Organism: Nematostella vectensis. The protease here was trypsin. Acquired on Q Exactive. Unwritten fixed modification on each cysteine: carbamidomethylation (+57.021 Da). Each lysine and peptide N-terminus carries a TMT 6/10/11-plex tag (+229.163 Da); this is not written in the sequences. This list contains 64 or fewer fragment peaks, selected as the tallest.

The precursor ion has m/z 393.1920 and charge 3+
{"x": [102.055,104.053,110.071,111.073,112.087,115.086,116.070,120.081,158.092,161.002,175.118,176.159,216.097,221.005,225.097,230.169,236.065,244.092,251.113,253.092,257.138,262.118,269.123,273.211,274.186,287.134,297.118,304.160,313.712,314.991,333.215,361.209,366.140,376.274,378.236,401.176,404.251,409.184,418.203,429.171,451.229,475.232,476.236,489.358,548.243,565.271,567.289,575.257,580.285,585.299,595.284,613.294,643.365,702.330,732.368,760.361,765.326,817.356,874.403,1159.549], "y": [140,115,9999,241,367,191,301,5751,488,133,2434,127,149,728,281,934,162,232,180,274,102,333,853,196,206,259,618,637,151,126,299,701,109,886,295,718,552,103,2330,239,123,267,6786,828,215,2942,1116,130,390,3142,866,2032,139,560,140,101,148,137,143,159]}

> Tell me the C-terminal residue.
Arginine (R).

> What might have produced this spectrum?
  MDHFNER, probability 0.99

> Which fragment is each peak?
- immonium E, 102.06
- immonium M, 104.05
- immonium H, 110.07
- immonium H 13C, 111.07
- immonium R-17, 112.09
- immonium F, 120.08
- y1-17, 158.09
- y1, 175.12
- internal-NE-28, 216.10
- internal-DH-28, 225.10
- whole tag, 230.17
- internal-NE, 244.09
- internal-DH, 253.09
- internal-FN, 262.12
- y2-17, 287.13
- y2, 304.16
- a1, 333.22
- b1, 361.21
- y3-17, 401.18
- y6(2+), 409.18
- y3, 418.20
- b2, 476.24
- y4-17, 548.24
- y4, 565.27
- a3, 585.30
- b3-18, 595.28
- b3, 613.29
- y5, 702.33
- a4, 732.37
- b4, 760.36
- y6, 817.36
- b5, 874.40

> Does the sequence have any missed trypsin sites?
No, none.

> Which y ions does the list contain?
y1, y2, y3, y4, y5 and y6.

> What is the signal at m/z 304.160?
For m/z 304.160, the assignment is y2: the last 2 residues (ER), charge 1+.